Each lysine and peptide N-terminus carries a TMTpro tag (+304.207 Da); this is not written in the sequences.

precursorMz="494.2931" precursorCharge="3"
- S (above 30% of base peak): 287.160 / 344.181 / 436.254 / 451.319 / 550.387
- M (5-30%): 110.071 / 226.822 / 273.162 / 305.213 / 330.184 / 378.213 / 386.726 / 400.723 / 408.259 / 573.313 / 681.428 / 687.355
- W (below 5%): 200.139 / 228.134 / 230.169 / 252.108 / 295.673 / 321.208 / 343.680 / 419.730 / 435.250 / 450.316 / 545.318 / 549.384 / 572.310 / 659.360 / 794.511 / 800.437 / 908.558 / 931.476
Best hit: MHNLMVK, probability 99%
Theoretical neutral mass: 1479.8551 Da
Precursor error: +1.6 ppm
Share of listed intensity explained: 80%
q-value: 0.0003
Protein: 2-oxoisovalerate dehydrogenase subunit alpha (Bd0972, Q6MP90)
Residues: 58-64
Taxon: Bdellovibrio bacteriovorus
Observed mass: 1479.857 Da
Annotation:
110.07  Imm-H
200.14  int. NL-CO
228.13  int. NL
252.11  int. HN
287.16  b2++
305.21  whole tag
344.18  b3++
400.72  b4++
408.26  a1
436.25  b1
451.32  y1
545.32  a2
550.39  y2
573.31  b2
659.36  a3
681.43  y3
687.36  b3
794.51  y4
800.44  b4
908.56  y5
931.48  b5

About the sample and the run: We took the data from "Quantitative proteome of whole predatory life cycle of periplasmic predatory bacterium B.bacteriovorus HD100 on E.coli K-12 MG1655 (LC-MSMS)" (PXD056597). The sample comes from Bdellovibrio bacteriovorus HD100. The sample: strain: HD100 and K-12 MG1655; material: cell pellet; genotype: wild type; medium: Ca/HEPES buffer. Proteins were digested with trypsin. The experiment used Orbitrap Fusion Lumos as its mass spectrometer.